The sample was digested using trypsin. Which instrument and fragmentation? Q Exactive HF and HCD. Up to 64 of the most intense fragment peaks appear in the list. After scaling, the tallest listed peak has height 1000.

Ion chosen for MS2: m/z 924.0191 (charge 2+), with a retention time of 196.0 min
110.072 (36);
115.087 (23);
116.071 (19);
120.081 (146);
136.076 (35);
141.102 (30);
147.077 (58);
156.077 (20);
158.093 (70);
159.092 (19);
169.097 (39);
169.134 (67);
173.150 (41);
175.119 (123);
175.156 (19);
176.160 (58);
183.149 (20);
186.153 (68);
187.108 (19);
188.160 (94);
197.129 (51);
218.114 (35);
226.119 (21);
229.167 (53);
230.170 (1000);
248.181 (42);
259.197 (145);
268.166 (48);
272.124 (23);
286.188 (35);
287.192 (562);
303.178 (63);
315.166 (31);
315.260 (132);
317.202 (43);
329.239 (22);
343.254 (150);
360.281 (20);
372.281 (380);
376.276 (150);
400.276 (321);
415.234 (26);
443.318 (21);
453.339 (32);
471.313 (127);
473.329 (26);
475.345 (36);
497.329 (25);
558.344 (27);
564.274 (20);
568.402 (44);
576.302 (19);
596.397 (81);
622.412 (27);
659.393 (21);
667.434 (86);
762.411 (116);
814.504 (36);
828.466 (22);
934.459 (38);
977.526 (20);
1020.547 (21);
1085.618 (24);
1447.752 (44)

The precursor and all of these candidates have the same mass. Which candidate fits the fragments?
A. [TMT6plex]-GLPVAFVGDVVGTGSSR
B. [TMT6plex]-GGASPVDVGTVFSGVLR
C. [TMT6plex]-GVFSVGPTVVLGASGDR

A.

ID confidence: 0.99
Peak assignments: 120.081 [imm. F] | 158.093 [y1-NH3] | 169.134 [int(PV-CO)] | 175.119 [y1] | 197.129 [int(PV)] | 230.170 [tag ion] | 259.197 [a1] | 268.166 [int(PVA)] | 272.124 [int(VGD)] | 287.192 [b1] | 315.166 [int(VGTG)] | 372.281 [a2] | 400.276 [b2] | 415.234 [int(PVAF)] | 497.329 [b3] | 564.274 [y6] | 568.402 [a4] | 596.397 [b4] | 667.434 [b5] | 762.411 [y8] | 814.504 [b6] | 934.459 [y10] | 1085.618 [b9] | 1447.752 [y15]